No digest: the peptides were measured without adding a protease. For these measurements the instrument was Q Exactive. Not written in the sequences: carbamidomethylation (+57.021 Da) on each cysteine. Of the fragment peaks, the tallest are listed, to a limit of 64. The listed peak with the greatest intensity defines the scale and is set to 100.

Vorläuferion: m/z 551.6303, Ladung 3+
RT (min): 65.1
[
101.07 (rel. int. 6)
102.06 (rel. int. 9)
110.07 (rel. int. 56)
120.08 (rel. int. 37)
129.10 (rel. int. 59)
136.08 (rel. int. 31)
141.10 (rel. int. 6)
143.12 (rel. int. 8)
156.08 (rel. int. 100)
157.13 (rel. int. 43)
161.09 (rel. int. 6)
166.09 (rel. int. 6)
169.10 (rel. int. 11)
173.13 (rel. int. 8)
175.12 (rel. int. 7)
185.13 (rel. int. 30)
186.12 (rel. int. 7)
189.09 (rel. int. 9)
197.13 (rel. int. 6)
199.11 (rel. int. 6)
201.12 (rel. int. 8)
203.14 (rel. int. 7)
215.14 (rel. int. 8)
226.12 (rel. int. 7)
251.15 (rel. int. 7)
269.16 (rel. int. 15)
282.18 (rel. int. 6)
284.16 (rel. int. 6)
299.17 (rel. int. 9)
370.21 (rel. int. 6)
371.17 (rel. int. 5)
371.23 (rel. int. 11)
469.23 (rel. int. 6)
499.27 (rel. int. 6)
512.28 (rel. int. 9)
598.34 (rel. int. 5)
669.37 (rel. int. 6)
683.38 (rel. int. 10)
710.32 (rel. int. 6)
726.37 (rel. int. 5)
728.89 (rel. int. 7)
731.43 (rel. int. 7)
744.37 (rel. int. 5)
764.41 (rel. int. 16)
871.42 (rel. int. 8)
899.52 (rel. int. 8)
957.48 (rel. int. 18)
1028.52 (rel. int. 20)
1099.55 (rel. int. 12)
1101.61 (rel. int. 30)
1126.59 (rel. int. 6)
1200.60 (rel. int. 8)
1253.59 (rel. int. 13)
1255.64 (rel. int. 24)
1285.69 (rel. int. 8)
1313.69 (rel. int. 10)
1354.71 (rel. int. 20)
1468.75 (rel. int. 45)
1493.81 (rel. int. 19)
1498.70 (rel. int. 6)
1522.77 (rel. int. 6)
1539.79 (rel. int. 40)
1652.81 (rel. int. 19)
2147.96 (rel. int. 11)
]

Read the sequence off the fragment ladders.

A precursor at m/z 551.6303 with charge 3+ means a neutral mass of 1651.869 Da.

y ladder as read from the C-terminus, with water plus a proton (19.018) as the base:
y1 156.08: +137.06 = H
y2 269.16: +113.08 = L/I
y3 370.21: +101.05 = T
y5 512.28: +142.07 = a mass that would fit A + A
y ion 871.42: +359.14 = a gap that this step does not resolve
y ion 1126.59: +255.17 = a gap that fits R + V (order open)
y ion 1255.64: +129.05 = E
y ion 1354.71: +99.07 = V
y ion 1468.75: +114.04 = N
y ion 1539.79: +71.04 = A
From the final y ion to the whole peptide (MH+): 113.09 = L/I

Series: b; read from: N-terminus; start: a proton (1.007):
b2 185.13: +184.12 = a gap that fits A + L/I (order open)
b3 299.17: +114.04 = N
b ion 683.38: +384.21 = a gap that this step does not resolve

Between the cleavages of b 683.38 and y 1126.59, by the precursor mass: 156.09 = R
Between the cleavages of b 683.38 and y 871.42, by the precursor mass: 99.08 = V

These singly charged ions give only part of the sequence: LANVERV(359.14 Da)(142.07 Da)TLH. Any L could be I.

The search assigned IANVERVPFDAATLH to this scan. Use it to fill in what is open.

- PFD: calculated 359.148, observed 359.14
- AA: calculated 142.074, observed 142.07
Its calculated mass is 1651.868 Da, and the precursor gives 1651.869.

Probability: 0.99
Annotated peaks: {"102.06": "imm. E", "110.07": "imm. H", "120.08": "imm. F", "156.08": "y1", "157.13": "a2", "185.13": "b2", "197.13": "internal-VP", "215.14": "internal-TL", "251.15": "y2-H2O", "269.16": "y2", "299.17": "b3", "370.21": "y3", "512.28": "y5", "683.38": "b6", "726.37": "y13-NH3^2", "871.42": "y8", "1126.59": "y10", "1255.64": "y11", "1354.71": "y12", "1468.75": "y13", "1522.77": "y14-NH3", "1539.79": "y14"}